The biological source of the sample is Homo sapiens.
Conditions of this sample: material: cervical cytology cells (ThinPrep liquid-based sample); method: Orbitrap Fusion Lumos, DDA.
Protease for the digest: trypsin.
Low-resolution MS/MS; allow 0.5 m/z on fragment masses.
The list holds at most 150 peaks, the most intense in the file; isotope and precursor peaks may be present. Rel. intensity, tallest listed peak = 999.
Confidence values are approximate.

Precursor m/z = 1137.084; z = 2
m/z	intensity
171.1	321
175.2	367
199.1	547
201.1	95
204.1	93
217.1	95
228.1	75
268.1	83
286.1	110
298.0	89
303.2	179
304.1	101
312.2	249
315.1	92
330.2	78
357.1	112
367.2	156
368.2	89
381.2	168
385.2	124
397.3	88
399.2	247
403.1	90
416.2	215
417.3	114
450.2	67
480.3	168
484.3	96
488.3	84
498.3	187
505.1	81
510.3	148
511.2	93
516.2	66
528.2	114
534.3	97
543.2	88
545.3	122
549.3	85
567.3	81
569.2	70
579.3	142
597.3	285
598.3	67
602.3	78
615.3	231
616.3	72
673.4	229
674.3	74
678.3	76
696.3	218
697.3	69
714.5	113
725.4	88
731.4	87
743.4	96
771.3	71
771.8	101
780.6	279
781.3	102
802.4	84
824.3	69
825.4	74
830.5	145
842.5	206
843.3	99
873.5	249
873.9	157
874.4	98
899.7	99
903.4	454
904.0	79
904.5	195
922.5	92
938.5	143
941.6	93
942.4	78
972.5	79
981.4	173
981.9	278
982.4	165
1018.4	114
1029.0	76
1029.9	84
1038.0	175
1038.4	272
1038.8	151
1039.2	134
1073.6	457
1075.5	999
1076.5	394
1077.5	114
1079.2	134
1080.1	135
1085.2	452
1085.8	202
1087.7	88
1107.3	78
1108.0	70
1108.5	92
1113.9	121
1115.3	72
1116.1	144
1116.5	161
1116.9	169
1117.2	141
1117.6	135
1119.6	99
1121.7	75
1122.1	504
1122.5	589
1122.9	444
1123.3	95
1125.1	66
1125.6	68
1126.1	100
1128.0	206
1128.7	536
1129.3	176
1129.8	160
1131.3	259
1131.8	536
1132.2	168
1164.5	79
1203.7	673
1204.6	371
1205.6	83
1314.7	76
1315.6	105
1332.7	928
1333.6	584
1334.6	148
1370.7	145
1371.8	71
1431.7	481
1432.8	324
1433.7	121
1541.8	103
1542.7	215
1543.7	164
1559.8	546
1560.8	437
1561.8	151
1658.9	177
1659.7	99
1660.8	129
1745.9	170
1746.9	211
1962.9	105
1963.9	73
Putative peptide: VVLSESVQVEKGDTEQEIQR
Posterior probability: 0.99
Theoretical neutral mass: 2272.1547 Da
Matched intensity: 49%
Cleavages seen: 18 of 19
From protein: Periplakin (PPL, O60437)
Protein positions: 1499-1518
Organism: Homo sapiens
Neutral mass: 2272.153 Da
Ion assignments: 171.1: a2, 175.2: y1, 199.1: b2, 303.2: y2, 312.2: b3, 381.2: b4-H2O, 399.2: b4 or y3-NH3, 416.2: y3, 510.3: b5-H2O, 528.2: b5, 545.3: y4, 597.3: b6-H2O, 602.3: y10++, 615.3: b6, 616.3: b6 iso1, 673.4: y5, 674.3: y5 iso1, 696.3: b7-H2O, 697.3: b7-H2O iso1, 714.5: b7, 780.6: y13++, 802.4: y6, 825.4: b8-NH3, 842.5: b8, 843.3: b8 iso1, 873.5: y15++, 903.4: y7, 941.6: b9, 972.5: y17-H2O++, 1018.4: y8, 1029.0: y18-H2O++, 1075.5: y9, 1076.5: y9 iso1, 1087.7: y19++, 1128.0: precursor-H2O++, 1203.7: y10, 1204.6: y10 iso1, 1314.7: y11-H2O, 1315.6: y11-NH3, 1332.7: y11, 1333.6: y11 iso1, 1370.7: b13, 1371.8: b13 iso1, 1431.7: y12, 1432.8: y12 iso1, 1541.8: y13-H2O, 1542.7: y13-NH3, 1543.7: y13-NH3 iso1, 1559.8: y13, 1560.8: y13 iso1, 1658.9: y14, 1659.7: y14 iso1, 1745.9: y15, 1746.9: y15 iso1